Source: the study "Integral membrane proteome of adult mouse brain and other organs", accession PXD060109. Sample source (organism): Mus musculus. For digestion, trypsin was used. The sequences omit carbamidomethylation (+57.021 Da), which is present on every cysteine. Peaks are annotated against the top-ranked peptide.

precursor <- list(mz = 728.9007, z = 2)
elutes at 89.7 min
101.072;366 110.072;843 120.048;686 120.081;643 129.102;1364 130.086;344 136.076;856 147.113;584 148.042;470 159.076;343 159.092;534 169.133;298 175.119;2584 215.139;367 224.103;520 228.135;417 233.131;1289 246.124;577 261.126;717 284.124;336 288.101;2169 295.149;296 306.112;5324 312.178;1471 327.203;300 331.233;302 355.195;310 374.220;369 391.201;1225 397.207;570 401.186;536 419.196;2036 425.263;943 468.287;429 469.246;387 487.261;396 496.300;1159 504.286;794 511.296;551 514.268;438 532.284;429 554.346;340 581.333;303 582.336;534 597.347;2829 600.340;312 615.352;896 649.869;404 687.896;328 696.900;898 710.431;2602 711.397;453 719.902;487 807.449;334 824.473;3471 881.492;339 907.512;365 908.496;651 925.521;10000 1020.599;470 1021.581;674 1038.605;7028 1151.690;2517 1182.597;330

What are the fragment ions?
175.119	y(1)
312.178	y(2)
425.263	y(3)
496.300	y(4)
597.347	y(5)
710.431	y(6)
824.473	y(7)
925.521	y(8)
1038.605	y(9)
1151.690	y(10)
649.869	y(11)++
159.076	b(2)
306.112	b(3)
419.196	b(4)
532.284	b(5)
295.149	y(2)-NH3
807.449	y(7)-NH3
907.512	y(8)-H2O
908.496	y(8)-NH3
1020.599	y(9)-H2O
1021.581	y(9)-NH3
511.296	y(9)-NH3++
288.101	b(3)-H2O
355.195	b(4)-CH4SO
401.186	b(4)-H2O
514.268	b(5)-H2O
391.201	a(4)
504.286	a(5)
696.900	p-CH4SO++
719.902	p-H2O++
215.139	internal LT
228.135	internal NL
233.131	internal M[+15.9949]I-CO
261.126	internal M[+15.9949]I
110.072	Imm-H

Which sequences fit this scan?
{"GTM[+15.9949]ILTNLTALHR": "99%"}

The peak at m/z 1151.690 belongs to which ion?
m/z 1151.690 is due to y(10), that is, the last 10 residues (ILTNLTALHR), charge 1+.

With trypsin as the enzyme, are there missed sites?
None.

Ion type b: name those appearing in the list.
b2, b3, b4 and b5.

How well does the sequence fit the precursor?
Referenced to the computed m/z of 728.9007, the error is 0.0 ppm.